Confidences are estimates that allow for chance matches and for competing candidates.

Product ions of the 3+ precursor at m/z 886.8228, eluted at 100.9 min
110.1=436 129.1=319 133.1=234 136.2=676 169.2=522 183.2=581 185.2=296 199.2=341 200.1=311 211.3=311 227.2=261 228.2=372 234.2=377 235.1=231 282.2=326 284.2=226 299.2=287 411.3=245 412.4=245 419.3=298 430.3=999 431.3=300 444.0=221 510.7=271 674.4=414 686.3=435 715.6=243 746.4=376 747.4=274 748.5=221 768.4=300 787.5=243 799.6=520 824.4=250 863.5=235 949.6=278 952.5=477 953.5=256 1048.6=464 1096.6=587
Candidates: {"LLAITHVSNVLGTENPLPDMIALAR": "fairly confident, 90%"}
Calculated mass: 2657.4575 Da
Precursor error: -4.1 ppm
Cleavages seen: 8 of 24
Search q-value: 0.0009
Measured neutral mass: 2657.447 Da
Stretches of unproven order: A3-I4, T5-N9, L11-N15, P16-L17, P18-D19, M20-I21, A22-R25
Annotation:
430.3 → y4
674.4 → y6
444.0 → y8^2
1096.6 → y10
227.2 → b2
411.3 → b4
949.6 → b9
1048.6 → b10
228.2 → y2-H2O
199.2 → a2
110.1 → immonium H
431.3 → y4 iso1

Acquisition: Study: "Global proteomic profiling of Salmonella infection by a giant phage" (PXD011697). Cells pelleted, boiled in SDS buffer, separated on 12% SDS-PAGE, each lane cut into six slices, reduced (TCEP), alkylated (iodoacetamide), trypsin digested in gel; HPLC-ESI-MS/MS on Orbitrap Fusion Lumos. Sample details: organism: Salmonella enterica serovar Typhimurium; material: cells; medium: M9CA medium with glucose. Protease: trypsin. Instrument for these spectra: Orbitrap Fusion Lumos. The fragment scans are low resolution (about ±0.5 m/z).